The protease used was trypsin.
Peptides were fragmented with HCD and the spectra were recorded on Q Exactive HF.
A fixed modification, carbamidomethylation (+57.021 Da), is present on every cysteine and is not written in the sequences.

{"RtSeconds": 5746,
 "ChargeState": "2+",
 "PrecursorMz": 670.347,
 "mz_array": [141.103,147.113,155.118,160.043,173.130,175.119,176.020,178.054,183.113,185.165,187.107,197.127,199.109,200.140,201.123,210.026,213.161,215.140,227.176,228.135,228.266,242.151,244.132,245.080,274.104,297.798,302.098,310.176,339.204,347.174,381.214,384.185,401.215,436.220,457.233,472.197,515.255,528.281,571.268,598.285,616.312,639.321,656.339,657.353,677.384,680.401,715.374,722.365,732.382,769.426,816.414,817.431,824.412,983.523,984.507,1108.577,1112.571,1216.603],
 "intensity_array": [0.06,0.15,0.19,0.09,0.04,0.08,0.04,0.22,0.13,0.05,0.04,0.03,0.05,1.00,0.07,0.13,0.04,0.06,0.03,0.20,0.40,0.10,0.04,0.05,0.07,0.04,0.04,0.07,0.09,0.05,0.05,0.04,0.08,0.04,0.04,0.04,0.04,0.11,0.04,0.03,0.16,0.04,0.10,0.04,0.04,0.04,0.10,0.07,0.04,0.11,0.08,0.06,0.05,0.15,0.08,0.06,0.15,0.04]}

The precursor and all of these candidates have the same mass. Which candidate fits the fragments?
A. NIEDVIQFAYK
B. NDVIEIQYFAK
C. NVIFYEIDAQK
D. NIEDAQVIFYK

Option A, NIEDVIQFAYK. How many b and y ions match? 11 for A, 5 for B, 1 for C and 6 for D.

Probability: 99%
Labelled peaks: 147.11 y1, 310.18 y2, 381.21 y3, 528.28 y4, 656.34 y5, 769.43 y6, 983.52 y8, 1112.57 y9, 228.14 b2, 472.20 b4, 571.27 b5, 639.32 y5-NH3, 200.14 a2, 347.17 int QFA, 457.23 int IEDV